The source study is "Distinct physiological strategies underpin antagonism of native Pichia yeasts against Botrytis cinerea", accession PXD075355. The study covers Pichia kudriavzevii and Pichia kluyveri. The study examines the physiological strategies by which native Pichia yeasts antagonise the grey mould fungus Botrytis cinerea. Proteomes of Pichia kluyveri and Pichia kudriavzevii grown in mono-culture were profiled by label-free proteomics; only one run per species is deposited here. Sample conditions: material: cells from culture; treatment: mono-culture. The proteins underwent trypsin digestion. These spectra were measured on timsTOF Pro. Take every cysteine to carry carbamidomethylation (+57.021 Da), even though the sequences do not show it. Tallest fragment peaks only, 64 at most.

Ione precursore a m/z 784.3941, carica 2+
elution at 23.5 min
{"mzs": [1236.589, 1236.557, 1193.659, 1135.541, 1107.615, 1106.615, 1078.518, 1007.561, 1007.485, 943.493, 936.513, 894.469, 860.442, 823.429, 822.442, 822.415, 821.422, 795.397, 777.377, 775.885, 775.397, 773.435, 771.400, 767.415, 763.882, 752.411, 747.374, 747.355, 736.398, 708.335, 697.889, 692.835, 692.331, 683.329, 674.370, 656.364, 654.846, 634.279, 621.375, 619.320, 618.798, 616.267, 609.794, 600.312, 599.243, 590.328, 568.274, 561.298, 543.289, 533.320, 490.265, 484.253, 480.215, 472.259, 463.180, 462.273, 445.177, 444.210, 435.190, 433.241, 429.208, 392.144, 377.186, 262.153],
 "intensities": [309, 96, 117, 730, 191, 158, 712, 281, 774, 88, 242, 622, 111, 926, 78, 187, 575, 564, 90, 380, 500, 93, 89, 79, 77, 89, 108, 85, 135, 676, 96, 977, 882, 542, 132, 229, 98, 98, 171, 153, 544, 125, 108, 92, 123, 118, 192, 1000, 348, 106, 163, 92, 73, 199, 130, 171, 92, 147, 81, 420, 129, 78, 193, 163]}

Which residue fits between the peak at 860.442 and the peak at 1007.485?
The gap is 147.043, which matches methionine (M) with oxidation, residue mass 147.035.

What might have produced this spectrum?
ALFTGAGELM[Oxidation]ALDSR (99%)

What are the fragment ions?
262.153 → y2
433.241 → b4
462.273 → a5
472.259 → b5-18
490.265 → b5
543.289 → b6-18
561.298 → b6
568.274 → y11^2
600.312 → b7-18
609.794 → y12-18^2
618.798 → y12^2
683.329 → y13-18^2
692.331 → y13^2
692.835 → y13^2 M+1
708.335 → y6
747.374 → b8
775.885 → p-17^2
821.422 → y7
860.442 → b9
943.493 → b10-64
1007.485 → b10
1078.518 → b11
1135.541 → y11
1236.589 → y12
Probably mixed in: SSISSVLVGSEALYR, 2+, precursor 784.42. Ions: b7 674.370, b8 773.435, y7 795.397, y8 894.469, y10 1106.615, y11 1193.659